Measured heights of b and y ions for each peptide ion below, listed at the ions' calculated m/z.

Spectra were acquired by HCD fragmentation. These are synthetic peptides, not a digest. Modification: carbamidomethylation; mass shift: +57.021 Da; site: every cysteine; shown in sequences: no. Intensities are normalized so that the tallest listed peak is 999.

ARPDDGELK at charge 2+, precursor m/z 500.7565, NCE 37
[
    147.113,"403" "y1"
    228.146,"142" "b2"
    260.197,"352" "y2"
    440.225,"162" "b4"
    555.252,"315" "b5"
    612.274,"141" "b6"
    741.316,"999" "b7"
    773.368,"150" "y7"
    854.400,"161" "b8"
]

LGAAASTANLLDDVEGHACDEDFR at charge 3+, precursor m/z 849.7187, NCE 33
[
    171.113,"526" "b2"
    175.119,"118" "y1"
    242.150,"684" "b3"
    313.187,"246" "b4"
    322.187,"999" "y2"
    384.224,"94" "b5"
    437.214,"85" "y3"
    525.209,"50" "y8++"
    553.720,"53" "y9++"
    566.257,"144" "y4"
    618.241,"42" "y10++"
    667.775,"58" "y11++"
    681.284,"69" "y5"
    725.289,"80" "y12++"
    757.384,"28" "b9"
    782.802,"120" "y13++"
    839.344,"193" "y14++"
    841.315,"144" "y6"
    870.468,"26" "b10"
    895.886,"106" "y15++"
    912.352,"263" "y7"
    952.908,"102" "y16++"
    988.426,"145" "y17++"
    1038.950,"66" "y18++"
    1049.411,"125" "y8"
    1082.466,"148" "y19++"
    1106.432,"283" "y9"
    1117.985,"71" "y20++"
    1153.503,"33" "y21++"
    1235.475,"225" "y10"
    1334.543,"84" "y11"
    1449.570,"102" "y12"
    1564.597,"184" "y13"
    1677.681,"93" "y14"
    1790.765,"18" "y15"
]

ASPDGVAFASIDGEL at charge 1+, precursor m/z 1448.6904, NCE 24
[
    527.246,"107" "b6"
    598.283,"117" "b7"
    633.309,"53" "y6"
    704.346,"122" "y7"
    745.352,"432" "b8"
    816.389,"783" "b9"
    851.415,"339" "y8"
    903.421,"296" "b10"
    922.452,"329" "y9"
    1016.505,"362" "b11"
    1021.520,"26" "y10"
    1078.542,"95" "y11"
    1131.532,"417" "b12"
    1188.553,"120" "b13"
    1290.621,"999" "y13"
    1317.596,"786" "b14"
    1377.653,"35" "y14"
]

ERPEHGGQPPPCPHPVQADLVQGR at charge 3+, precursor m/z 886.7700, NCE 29
[
    175.119,"43" "y1"
    232.140,"61" "y2"
    286.151,"87" "b2"
    446.207,"305" "b8++"
    494.733,"155" "b9++"
    512.246,"56" "b4"
    541.801,"102" "y10++"
    543.260,"99" "b10++"
    572.352,"221" "y5"
    649.305,"63" "b5"
    658.857,"71" "y12++"
    671.802,"97" "b12++"
    758.416,"91" "y7"
    787.399,"60" "y14++"
    788.857,"345" "b14++"
    835.925,"105" "y15++"
    884.452,"366" "y16++"
    886.474,"669" "y8"
    886.918,"348" "b16++"
    891.407,"532" "b8"
    985.543,"54" "y9"
    988.460,"81" "b9"
    1043.979,"115" "b19++"
    1082.595,"999" "y10"
    1100.521,"66" "b20++"
    1187.079,"53" "y22++"
    1219.654,"58" "y11"
    1316.707,"117" "y12"
    1342.596,"100" "b12"
    1573.790,"50" "y14"
    1576.707,"52" "b14"
    1670.843,"47" "y15"
]

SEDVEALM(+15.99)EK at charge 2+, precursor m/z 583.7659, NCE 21
[
    147.113,"29" "y1"
    217.082,"777" "b2"
    276.155,"63" "y2"
    332.109,"649" "b3"
    368.681,"8" "y6++"
    418.215,"12" "y7++"
    423.191,"240" "y3"
    431.177,"383" "b4"
    475.729,"55" "y8++"
    536.275,"246" "y4"
    540.250,"36" "y9++"
    560.220,"188" "b5"
    607.312,"504" "y5"
    631.257,"109" "b6"
    736.355,"982" "y6"
    744.341,"83" "b7"
    835.423,"287" "y7"
    891.376,"32" "b8"
    950.450,"999" "y8"
    1020.419,"20" "b9"
    1079.493,"3" "y9"
]

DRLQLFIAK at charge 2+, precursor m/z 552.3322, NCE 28
[
    147.113,"666" "y1"
    218.150,"999" "y2"
    257.143,"21" "b4++"
    272.135,"35" "b2"
    313.685,"88" "b5++"
    331.234,"222" "y3"
    385.219,"18" "b3"
    416.768,"3" "y7++"
    443.761,"106" "b7++"
    478.302,"100" "y4"
    479.279,"33" "b8++"
    494.819,"825" "y8++"
    513.278,"121" "b4"
    591.386,"49" "y5"
    626.362,"446" "b5"
    719.445,"24" "y6"
    773.430,"779" "b6"
    832.529,"54" "y7"
    886.515,"735" "b7"
    957.552,"523" "b8"
]